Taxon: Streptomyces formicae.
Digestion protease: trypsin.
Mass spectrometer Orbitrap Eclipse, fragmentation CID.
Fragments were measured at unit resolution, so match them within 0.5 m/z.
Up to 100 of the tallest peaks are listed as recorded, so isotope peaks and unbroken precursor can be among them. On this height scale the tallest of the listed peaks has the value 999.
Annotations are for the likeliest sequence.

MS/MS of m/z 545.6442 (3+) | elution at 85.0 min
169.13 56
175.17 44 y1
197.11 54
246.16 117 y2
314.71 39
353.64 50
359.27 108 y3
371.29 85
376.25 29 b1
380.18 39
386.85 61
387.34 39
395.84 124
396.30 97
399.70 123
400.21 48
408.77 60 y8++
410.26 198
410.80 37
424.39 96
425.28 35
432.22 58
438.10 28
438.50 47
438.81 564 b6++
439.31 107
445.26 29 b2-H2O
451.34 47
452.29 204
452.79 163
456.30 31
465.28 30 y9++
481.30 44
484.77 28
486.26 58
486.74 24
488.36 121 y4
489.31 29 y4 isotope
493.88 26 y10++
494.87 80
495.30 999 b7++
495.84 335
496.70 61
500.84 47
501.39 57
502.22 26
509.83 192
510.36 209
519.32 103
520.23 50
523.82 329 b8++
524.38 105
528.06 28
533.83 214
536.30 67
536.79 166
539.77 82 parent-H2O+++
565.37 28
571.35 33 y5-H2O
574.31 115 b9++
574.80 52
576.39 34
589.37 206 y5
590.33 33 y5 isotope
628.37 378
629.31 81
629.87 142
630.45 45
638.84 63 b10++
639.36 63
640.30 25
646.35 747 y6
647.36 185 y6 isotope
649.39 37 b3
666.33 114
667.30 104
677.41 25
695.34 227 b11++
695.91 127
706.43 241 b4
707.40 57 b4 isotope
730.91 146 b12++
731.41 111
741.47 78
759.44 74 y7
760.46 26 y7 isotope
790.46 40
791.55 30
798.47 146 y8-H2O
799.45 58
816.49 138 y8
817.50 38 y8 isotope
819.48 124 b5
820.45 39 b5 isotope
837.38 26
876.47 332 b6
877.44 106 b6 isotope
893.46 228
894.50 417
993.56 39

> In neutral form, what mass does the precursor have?
The value is 1633.911 Da, the product of (m/z − 1.00728) and 3.

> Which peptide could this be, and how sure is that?
(+304.21)-ASWGLGLGTELAR, 99%

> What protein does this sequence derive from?
GCN5-related N-acetyltransferase (KY5_6335c, A0A291QIS5), residues 100 to 112.

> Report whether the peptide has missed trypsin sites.
The peptide contains none.